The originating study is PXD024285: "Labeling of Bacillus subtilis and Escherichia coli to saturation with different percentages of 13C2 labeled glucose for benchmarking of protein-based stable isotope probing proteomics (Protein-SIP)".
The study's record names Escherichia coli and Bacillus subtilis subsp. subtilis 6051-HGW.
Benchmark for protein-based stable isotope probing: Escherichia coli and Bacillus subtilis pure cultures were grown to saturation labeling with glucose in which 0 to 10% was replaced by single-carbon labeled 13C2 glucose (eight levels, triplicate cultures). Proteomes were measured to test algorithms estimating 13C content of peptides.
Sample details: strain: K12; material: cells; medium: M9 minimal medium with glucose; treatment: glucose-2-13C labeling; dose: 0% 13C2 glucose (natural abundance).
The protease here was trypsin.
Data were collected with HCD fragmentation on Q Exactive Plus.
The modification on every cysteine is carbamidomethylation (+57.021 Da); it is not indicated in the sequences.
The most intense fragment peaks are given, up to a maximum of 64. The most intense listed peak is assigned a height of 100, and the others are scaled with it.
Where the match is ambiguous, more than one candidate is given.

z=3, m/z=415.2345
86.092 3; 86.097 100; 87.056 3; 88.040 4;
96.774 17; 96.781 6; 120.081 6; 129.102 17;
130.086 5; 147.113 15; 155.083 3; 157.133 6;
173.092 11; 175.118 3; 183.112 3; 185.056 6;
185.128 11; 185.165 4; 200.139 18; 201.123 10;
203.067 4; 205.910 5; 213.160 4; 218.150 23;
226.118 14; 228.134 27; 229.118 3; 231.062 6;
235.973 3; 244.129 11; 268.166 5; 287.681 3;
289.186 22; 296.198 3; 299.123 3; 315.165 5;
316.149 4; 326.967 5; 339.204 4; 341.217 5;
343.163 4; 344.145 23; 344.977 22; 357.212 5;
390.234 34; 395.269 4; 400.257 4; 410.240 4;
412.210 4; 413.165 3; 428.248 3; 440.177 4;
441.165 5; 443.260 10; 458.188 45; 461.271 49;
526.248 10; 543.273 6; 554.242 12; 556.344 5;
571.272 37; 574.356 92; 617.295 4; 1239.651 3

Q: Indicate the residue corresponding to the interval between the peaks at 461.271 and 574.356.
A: The spacing of 113.085 matches leucine or isoleucine (L/I), whose residue mass is 113.084.

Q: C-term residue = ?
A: That is lysine (K).

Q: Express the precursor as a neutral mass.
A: 1242.682 Da, found by subtracting 1.00728 from the m/z and multiplying the difference by 3.

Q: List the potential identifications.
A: DDLNLVLATAAK [99%]

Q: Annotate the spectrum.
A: y1 (147.113); y2 (218.150); y3 (289.186); y4 (390.234); y5 (461.271); y6 (574.356); y6^2+ (287.681); b2 (231.062); b3 (344.145); b4 (458.188); b5 (571.272); y1-18 (129.102); y1-17 (130.086); y2-18 (200.139); y2-17 (201.123); y5-18 (443.260); y6-18 (556.344); b4-18 (440.177); b4-17 (441.165); b5-17 (554.242); a1 (88.040); a2 (203.067); a3 (316.149); a5 (543.273); internal-LA-28 (157.133); internal-AT (173.092); internal-LA (185.128); internal-LV-28 (185.165); internal-LV (213.160); internal-ATA-18 (226.118); internal-LN (228.134); internal-DL (229.118); internal-ATA (244.129); internal-ATAA (315.165); internal-LNL (341.217); internal-DLN (343.163); internal-LATA (357.212); imm. L/I (86.097); imm. N (87.056)

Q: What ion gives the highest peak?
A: The m/z 86.097 peak is imm. L/I, meaning the immonium ion of leucine or isoleucine.

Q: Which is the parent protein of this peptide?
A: Aspartate carbamoyltransferase catalytic subunit (pyrB, P0A788, Escherichia coli), residues 19 to 30.

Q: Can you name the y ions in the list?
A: y1, y2, y3, y4, y5 and y6.

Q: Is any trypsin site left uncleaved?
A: No missed sites.